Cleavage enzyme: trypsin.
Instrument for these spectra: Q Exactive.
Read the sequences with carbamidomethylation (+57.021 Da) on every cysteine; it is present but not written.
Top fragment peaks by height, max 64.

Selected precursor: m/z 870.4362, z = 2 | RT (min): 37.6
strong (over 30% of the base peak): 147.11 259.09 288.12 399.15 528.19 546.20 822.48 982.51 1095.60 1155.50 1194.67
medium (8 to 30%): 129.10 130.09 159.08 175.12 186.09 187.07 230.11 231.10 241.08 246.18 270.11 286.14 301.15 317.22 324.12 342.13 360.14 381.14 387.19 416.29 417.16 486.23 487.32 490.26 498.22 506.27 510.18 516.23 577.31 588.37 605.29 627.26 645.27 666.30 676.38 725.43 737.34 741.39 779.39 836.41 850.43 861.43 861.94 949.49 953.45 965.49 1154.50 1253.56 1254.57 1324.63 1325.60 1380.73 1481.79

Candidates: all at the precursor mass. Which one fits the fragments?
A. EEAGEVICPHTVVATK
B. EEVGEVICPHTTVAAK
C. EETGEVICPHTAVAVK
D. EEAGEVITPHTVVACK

Answer: C, EETGEVICPHTAVAVK.

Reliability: 99%
What each peak is:
147.11 y1
246.18 y2
317.22 y3
416.29 y4
487.32 y5
588.37 y6
725.43 y7
822.48 y8
982.51 y9
1095.60 y10
1194.67 y11
1380.73 y13
1481.79 y14
741.39 y14(2+)
259.09 b2
360.14 b3
417.16 b4
546.20 b5
645.27 b6
1253.56 b11
129.10 y1-H2O
130.09 y1-NH3
965.49 y9-NH3
241.08 b2-H2O
342.13 b3-H2O
399.15 b4-H2O
528.19 b5-H2O
627.26 b6-H2O
231.10 a2
861.43 precursor-H2O(2+)
159.08 int(TG)
187.07 int(GE)
270.11 int(ETG-H2O)
286.14 int(GEV)
288.12 int(ETG)
387.19 int(TGEV)
506.27 int(PHTAV)
577.31 int(PHTAVA)
Probable co-eluting peptide: ANTQAVSDAEFDSEVR (2+, m/z 869.90): y1 175.12, b2 186.09, b5 486.23, y4 490.26, y5 605.29, y10 1154.50